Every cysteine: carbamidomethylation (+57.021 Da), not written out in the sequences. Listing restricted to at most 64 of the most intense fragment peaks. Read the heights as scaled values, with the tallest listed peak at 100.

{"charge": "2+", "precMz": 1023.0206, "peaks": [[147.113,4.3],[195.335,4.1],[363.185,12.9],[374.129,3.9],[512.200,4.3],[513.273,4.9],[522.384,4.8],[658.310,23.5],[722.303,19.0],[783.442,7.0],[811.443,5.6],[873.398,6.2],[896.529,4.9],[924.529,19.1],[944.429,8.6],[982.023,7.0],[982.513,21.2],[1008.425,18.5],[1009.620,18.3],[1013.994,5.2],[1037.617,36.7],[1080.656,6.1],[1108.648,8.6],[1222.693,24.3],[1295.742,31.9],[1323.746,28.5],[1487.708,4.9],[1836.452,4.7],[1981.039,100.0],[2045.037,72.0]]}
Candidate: RIENANILIANTPM[Oxidation]DTDK (prob. 0.50); alternatively RLENANILIANTPM[Oxidation]DTDK (prob. 0.50)
Leucine and isoleucine cannot be told apart here.
Annotated peaks under the best match: {"2045.037": "parent", "1037.617": "b9", "1295.742": "a12", "1323.746": "b12", "1222.693": "b11", "658.310": "y6-64", "924.529": "b8", "722.303": "y6", "1008.425": "y9", "1009.620": "a9", "363.185": "y3", "944.429": "y9-64", "1108.648": "b10", "873.398": "y8-64", "1080.656": "a10", "811.443": "b7", "513.273": "b4", "896.529": "a8", "147.113": "y1"}

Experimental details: Organisms in this study: Spodoptera frugiperda and Trichoplusia ni. Sample conditions: strain: High Five; material: cells; extract: tryptic peptides, high pH reversed-phase prefractionated; method: MaxQuant Andromeda peak list, HCD FTMS. The digest was prepared with trypsin. Note that fragments of known charge are reported as if singly charged.